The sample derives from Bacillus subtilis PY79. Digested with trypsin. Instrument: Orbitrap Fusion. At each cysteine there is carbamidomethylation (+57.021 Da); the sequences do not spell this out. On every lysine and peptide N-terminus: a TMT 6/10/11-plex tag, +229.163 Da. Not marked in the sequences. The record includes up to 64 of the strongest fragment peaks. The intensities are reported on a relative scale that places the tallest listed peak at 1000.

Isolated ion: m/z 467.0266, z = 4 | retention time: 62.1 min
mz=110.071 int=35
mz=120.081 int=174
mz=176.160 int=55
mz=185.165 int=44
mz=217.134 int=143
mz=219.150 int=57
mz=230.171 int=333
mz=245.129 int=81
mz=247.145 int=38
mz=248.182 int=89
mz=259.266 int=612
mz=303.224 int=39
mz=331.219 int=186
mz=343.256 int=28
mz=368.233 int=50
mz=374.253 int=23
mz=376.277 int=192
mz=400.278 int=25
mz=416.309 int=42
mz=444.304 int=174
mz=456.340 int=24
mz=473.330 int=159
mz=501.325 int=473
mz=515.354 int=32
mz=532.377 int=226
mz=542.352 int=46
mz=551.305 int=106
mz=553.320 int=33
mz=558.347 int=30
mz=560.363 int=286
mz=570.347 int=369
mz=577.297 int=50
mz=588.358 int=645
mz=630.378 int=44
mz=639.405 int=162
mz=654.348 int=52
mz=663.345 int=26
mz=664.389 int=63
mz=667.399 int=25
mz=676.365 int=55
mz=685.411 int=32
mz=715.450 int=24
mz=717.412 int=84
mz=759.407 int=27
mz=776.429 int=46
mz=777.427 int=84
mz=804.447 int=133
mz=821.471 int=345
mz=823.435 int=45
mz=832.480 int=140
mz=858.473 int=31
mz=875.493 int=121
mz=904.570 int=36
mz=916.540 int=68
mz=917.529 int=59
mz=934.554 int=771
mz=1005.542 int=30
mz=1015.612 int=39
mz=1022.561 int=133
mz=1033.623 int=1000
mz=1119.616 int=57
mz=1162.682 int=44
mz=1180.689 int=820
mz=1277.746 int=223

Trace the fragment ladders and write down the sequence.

Precursor record: m/z 467.0266 | charge 4+ | neutral mass 1864.077 Da.

y ions in order from the C-terminus, measured from water plus a proton (19.018):
y1 376.277: +357.259 = K(+229.16)
y2 532.377: +156.100 = R
y(n) 821.471: +289.094 = a gap (residues unknown)
y(n) 934.554: +113.083 = L/I
y(n) 1033.623: +99.069 = V
y(n) 1180.689: +147.066 = F
y(n) 1277.746: +97.057 = P
From the end of the y ladder to the whole peptide (MH+): 587.34 = a gap (residues unknown)

b series, read from the N-terminus, beginning at a proton (1.007):
b1 331.219: +330.212 = T with the terminal +229.16
b2 444.304: +113.085 = L/I
b3 501.325: +57.021 = G
b4 588.358: +87.033 = S
b5 685.411: +97.053 = P
b6 832.480: +147.069 = F

Reading, N- to C-terminus: TLGSPFVL[gap 289.094]RK (unresolved stretches are given as masses). L is written for L/I.

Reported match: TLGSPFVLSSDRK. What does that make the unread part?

289.094 Da is SSD, whose residues add up to 289.091.
Calculated mass 1864.082 Da; observed 1864.077 Da.

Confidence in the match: very high, 99%
Annotation:
- F immonium, 120.081
- int(PF-CO), 217.134
- int(FV-CO), 219.150
- intact tag, 230.171
- int(PF), 245.129
- int(FV), 247.145
- a1, 303.224
- b1, 331.219
- y1, 376.277
- a2, 416.309
- b2, 444.304
- a3, 473.330
- b3, 501.325
- y2-NH3, 515.354
- y2, 532.377
- a4, 560.363
- b4-H2O, 570.347
- b4, 588.358
- y3-NH3, 630.378
- b5-H2O, 667.399
- b5, 685.411
- y4-NH3, 717.412
- y5-NH3, 804.447
- y5, 821.471
- b6, 832.480
- y6-H2O, 916.540
- y6-NH3, 917.529
- y6, 934.554
- y7-H2O, 1015.612
- y7, 1033.623
- y8-H2O, 1162.682
- y8, 1180.689
- y9, 1277.746